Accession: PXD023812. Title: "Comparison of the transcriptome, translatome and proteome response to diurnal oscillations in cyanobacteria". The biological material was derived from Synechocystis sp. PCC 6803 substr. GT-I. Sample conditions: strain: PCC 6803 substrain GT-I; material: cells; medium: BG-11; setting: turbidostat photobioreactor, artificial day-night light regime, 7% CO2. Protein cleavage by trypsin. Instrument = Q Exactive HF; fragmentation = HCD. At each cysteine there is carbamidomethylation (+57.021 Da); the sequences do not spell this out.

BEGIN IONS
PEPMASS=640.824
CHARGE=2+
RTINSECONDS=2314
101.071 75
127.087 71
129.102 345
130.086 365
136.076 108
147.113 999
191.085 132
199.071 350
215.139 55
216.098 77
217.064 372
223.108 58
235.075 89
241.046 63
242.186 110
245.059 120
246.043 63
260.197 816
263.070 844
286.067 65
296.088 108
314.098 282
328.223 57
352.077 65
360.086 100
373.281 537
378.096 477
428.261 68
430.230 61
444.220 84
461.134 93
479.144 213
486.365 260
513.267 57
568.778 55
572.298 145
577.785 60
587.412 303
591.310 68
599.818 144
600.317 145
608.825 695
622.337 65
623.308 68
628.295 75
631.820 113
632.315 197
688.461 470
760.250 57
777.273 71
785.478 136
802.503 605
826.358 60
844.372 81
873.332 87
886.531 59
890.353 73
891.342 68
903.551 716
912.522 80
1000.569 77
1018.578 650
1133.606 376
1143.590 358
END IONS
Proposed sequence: M[Oxidation]DDTNTTLLLK 0.99
Mods: oxidation on M1
Calculated mass: 1279.6330 Da
Bonds covered: 10 of 10
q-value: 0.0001
Protein match: Slr1600 protein (slr1600, P72985)
Position in protein: 1-11
Organism: Synechocystis sp.
Assignments:
| m/z | ion |
|---|---|
| 147.113 | y1 |
| 260.197 | y2 |
| 373.281 | y3 |
| 486.365 | y4 |
| 587.412 | y5 |
| 688.461 | y6 |
| 802.503 | y7 |
| 903.551 | y8 |
| 1018.578 | y9 |
| 1133.606 | y10 |
| 263.070 | b2 |
| 378.096 | b3 |
| 479.144 | b4 |
| 129.102 | y1-H2O |
| 130.086 | y1-NH3 |
| 242.186 | y2-H2O |
| 785.478 | y7-NH3 |
| 886.531 | y8-NH3 |
| 1000.569 | y9-H2O |
| 199.071 | b2-CH4SO |
| 245.059 | b2-H2O |
| 314.098 | b3-CH4SO |
| 360.086 | b3-H2O |
| 461.134 | b4-H2O |
| 777.273 | b7-H2O |
| 844.372 | b8-CH4SO |
| 890.353 | b8-H2O |
| 891.342 | b8-NH3 |
| 235.075 | a2 |
| 608.825 | parent-CH4SO 2+ |
| 631.820 | parent-H2O 2+ |
| 632.315 | parent-NH3 2+ |
| 215.139 | int(TL) |
| 216.098 | int(TN) |
| 328.223 | int(TLL) |
| 430.230 | int(NTTL) |